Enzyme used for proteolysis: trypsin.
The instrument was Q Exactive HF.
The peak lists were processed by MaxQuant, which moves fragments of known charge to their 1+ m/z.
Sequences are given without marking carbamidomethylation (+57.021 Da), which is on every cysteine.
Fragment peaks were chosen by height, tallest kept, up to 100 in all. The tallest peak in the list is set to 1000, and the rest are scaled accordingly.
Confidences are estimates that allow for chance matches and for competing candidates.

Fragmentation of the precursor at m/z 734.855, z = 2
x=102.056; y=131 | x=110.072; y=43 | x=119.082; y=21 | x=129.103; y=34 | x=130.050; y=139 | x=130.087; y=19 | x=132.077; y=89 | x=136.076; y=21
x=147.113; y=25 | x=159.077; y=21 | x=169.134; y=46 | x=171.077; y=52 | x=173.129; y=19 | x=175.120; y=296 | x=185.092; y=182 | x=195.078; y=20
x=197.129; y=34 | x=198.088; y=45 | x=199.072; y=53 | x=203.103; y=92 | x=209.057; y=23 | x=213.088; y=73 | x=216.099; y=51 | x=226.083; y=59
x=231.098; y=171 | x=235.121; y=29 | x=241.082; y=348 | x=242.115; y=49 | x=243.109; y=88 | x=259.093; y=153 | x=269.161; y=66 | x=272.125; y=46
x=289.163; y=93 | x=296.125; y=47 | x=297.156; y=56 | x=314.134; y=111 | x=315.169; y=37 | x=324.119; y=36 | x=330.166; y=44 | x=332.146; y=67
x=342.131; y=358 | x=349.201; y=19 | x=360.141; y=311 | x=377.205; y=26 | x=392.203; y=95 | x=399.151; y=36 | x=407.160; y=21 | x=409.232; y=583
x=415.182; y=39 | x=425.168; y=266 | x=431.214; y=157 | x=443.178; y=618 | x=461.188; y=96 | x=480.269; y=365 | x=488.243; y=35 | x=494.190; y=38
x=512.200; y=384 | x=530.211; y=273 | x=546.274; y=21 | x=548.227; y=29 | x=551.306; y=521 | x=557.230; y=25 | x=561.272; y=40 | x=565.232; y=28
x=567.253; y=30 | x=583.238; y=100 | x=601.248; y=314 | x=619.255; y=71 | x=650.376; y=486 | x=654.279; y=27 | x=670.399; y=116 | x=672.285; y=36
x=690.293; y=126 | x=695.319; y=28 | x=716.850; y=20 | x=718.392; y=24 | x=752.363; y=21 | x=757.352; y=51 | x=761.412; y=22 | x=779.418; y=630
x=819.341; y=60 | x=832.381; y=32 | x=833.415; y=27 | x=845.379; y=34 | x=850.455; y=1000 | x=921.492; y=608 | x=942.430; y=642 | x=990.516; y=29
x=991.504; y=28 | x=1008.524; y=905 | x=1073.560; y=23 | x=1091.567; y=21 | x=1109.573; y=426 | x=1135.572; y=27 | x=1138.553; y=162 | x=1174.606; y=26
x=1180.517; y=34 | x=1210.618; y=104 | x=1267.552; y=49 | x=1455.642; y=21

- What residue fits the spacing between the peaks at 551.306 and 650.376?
  That is a gap of 99.070, so it matches valine (V) (residue mass 99.068).

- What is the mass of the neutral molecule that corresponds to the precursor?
  Result 1467.695 Da; calc: (m/z − 1.00728) × 2.

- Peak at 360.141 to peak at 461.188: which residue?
  The difference is 101.047, which corresponds to threonine (T), residue mass 101.048.

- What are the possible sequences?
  {"(+42.01)-SETTSAAEVAAPHR": "99%"}

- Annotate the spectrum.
  y8: 850.455
y10: 1008.524
y7: 779.418
b4-H2O: 443.178
y9: 921.492
y3: 409.232
y5: 551.306
y6: 650.376
y11: 1109.573
y4: 480.269
b3-H2O: 342.131
b2-H2O: 241.082
b6-H2O: 601.248
b3: 360.141
y1: 175.120
b5-H2O: 530.211
internal-TT-H2O: 185.092
a2: 231.098
b2: 259.093
b1: 130.050
a1: 102.056
b7: 690.293
y12: 1210.618
b4: 461.188
y3-NH3: 392.203
internal-TT: 203.103
b6: 619.255
a3: 332.146
b8: 819.341
internal-AAE: 272.125
H immonium: 110.072
b7-H2O: 672.285
y10-H2O: 990.516
internal-PH: 235.121
y10-NH3: 991.504
y7-H2O: 761.412
y11-H2O: 1091.567
internal-SA: 159.077

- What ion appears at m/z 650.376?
  The peak at m/z 650.376 is the ion y6, which here means the last 6 residues (VAAPHR), charge 1+.